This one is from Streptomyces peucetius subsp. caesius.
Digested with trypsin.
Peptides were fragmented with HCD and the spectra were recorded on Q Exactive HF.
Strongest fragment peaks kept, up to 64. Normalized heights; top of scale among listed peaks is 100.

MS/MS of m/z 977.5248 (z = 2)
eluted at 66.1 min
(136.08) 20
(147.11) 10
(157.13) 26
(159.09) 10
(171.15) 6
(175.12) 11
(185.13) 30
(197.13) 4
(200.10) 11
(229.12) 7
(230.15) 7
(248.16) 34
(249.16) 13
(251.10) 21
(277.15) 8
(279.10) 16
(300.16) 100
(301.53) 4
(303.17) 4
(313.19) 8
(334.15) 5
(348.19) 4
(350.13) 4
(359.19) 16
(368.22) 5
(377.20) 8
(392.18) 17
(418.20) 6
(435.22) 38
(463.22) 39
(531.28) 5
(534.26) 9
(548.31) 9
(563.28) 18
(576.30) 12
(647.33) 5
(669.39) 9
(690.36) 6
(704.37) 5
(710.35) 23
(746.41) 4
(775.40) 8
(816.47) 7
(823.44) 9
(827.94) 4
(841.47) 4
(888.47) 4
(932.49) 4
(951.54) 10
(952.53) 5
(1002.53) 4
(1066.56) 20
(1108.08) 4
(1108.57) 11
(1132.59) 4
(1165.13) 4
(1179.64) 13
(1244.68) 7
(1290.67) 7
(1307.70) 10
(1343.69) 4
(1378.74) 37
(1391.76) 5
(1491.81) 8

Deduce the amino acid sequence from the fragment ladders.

The neutral mass calculated from the precursor m/z 977.5248 and charge 2+ is 1953.035 Da.

Take water plus a proton (19.018) as the start and read the y series from the C-terminus:
y1 147.11: +128.09 = K
y2 248.16: +101.05 = T
y3 377.20: +129.04 = E
y4 563.28: +186.08 = W
y5 710.35: +147.07 = F
y6 823.44: +113.09 = L/I
y7 951.54: +128.10 = K
y8 1066.56: +115.02 = D
y9 1179.64: +113.08 = L/I
y10 1307.70: +128.06 = Q
y11 1378.74: +71.04 = A
y12 1491.81: +113.07 = L/I
Final y -> MH+: 462.23 = residues not identified by this step

From a start of one proton (1.007), the b ions read from the N-terminal end:
b2 185.13: +184.12 = a gap that may be A + L/I (this step gives no order)
b3 300.16: +115.03 = D
b4 463.22: +163.06 = Y
b5 576.30: +113.08 = L/I
b6 647.33: +71.03 = A
b7 775.40: +128.07 = Q
b 1244.68: +469.28 = residues not identified by this step
b 1391.76: +147.08 = F

Partial sequence: [gap 184.12]DYLAQLDKLFWETK. Any L could be I.

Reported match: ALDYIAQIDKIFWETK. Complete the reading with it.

- AL: calculated 184.121, observed 184.12
Total: 1953.025 Da calculated, 1953.035 Da from the precursor.

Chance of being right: 99%
Marked peaks: 147.11 -> y1; 248.16 -> y2; 377.20 -> y3; 563.28 -> y4; 710.35 -> y5; 823.44 -> y6; 951.54 -> y7; 1066.56 -> y8; 1179.64 -> y9; 1307.70 -> y10; 1378.74 -> y11; 1491.81 -> y12; 746.41 -> y12++; 827.94 -> y13++; 185.13 -> b2; 300.16 -> b3; 463.22 -> b4; 576.30 -> b5; 647.33 -> b6; 775.40 -> b7; 1244.68 -> b11; 1391.76 -> b12; 230.15 -> y2-H2O; 359.19 -> y3-H2O; 1290.67 -> y10-NH3; 157.13 -> a2; 435.22 -> a4; 548.31 -> a5; 200.10 -> internal AQ; 229.12 -> internal LD; 249.16 -> internal YI-CO; 251.10 -> internal DY-CO; 277.15 -> internal YI; 279.10 -> internal DY; 313.19 -> internal IAQ; 334.15 -> internal FW; 348.19 -> internal YIA; 392.18 -> internal LDY; 136.08 -> imm Y; 159.09 -> imm W